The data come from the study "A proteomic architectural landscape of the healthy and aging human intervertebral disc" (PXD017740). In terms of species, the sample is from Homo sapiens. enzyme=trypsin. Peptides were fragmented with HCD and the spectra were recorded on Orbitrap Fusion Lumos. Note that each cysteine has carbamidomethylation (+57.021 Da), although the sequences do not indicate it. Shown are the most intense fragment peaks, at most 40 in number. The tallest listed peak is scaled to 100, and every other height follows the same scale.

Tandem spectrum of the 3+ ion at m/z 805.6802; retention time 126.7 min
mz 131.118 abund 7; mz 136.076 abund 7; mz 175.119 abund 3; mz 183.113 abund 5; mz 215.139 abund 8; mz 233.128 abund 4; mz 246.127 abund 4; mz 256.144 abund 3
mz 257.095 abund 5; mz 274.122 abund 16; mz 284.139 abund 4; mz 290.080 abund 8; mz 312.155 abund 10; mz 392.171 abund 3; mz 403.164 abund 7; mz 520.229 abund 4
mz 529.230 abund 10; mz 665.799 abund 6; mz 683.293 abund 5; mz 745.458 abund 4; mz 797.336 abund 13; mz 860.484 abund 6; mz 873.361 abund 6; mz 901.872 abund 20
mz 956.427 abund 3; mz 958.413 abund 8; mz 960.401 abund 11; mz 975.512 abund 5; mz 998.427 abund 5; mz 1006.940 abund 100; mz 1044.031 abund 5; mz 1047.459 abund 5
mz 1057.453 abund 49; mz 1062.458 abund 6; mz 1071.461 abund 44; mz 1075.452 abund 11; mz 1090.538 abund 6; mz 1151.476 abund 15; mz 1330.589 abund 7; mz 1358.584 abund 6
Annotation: nothing assigned
Suggested sequence: unknown